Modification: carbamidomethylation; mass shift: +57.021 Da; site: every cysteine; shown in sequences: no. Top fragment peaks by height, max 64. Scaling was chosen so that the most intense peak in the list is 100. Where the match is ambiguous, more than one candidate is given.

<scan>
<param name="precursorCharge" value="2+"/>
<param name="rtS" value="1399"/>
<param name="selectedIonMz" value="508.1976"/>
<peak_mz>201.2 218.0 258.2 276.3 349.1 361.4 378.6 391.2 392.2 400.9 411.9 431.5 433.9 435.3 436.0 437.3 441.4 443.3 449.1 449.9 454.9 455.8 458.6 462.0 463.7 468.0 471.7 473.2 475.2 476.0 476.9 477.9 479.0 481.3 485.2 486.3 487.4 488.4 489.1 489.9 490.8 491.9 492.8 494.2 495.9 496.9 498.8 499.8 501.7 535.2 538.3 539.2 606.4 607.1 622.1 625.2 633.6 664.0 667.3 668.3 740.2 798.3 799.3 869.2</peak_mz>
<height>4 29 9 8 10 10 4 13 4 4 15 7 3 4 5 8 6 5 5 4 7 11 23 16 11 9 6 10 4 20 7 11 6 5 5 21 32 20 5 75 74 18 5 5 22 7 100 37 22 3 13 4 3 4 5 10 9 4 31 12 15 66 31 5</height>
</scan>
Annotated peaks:
y2 +EK	276.3
y3 +D	391.2
y4 +F	538.3
y5 +E	667.3
y6 +M	798.3
b2 +GC	218.0
b3 +M	349.1
b5 +EF	625.2
b6 +D	740.2
b7 +E	869.2
y2-H2O	258.2
b5-H2O	607.1
precursor-H2O²⁺	498.8
y3+i	392.2
y4+i	539.2
y5+i	668.3
y6+i	799.3
Top candidate: GCMEFDEK
ID confidence: 99%
Close rivals: nothing close
Mods: only the fixed ones; Formula: C41H62N10O16S2; Intensity explained: 38%; Bond coverage: 6 of 7; Neutral mass: 1014.381 Da

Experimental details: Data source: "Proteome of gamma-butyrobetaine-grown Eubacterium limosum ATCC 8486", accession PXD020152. In terms of species, the sample is from Eubacterium limosum. Sample details: strain: ATCC 8486; genome: CP019962.1; material: cells; treatment: gamma-butyrobetaine as growth substrate; dose: 50 mM; medium: defined anaerobic low salt medium. The peptides result from digestion with trypsin. Run on Orbitrap Fusion. MS2 resolution: low (0.5 m/z tolerance).